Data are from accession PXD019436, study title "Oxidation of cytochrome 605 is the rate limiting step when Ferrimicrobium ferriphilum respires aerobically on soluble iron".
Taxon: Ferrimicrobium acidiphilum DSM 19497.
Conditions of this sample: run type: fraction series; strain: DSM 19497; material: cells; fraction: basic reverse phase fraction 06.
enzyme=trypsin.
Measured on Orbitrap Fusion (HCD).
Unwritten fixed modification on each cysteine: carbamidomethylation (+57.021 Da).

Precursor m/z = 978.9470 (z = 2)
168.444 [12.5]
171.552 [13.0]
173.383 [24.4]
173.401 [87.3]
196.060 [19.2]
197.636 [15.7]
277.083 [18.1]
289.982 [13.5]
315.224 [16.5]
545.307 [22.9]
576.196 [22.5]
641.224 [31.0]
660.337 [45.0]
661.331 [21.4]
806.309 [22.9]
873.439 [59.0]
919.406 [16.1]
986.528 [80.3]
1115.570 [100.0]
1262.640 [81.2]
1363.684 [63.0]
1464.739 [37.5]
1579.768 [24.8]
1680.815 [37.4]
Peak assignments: 545.31 = y4 | 660.34 = y5 | 873.44 = y7 | 986.53 = y8 | 1115.57 = y9 | 1262.64 = y10 | 1363.68 = y11 | 1464.74 = y12 | 1579.77 = y13 | 1680.82 = y14 | 277.08 = b2 | 576.20 = b5-H2O
Candidate sequences:
  EM(+15.99)TDTTFELNVDQLER | 99%
Formula: C81H129N21O33S
Calculated mass: 1955.8782 Da
Precursor mass error: +0.6 ppm
Bond coverage: 10 of 15
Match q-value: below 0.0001
Species: Ferrimicrobium acidiphilum
Observed mass: 1955.879 Da
Termini: one end was not made by the enzyme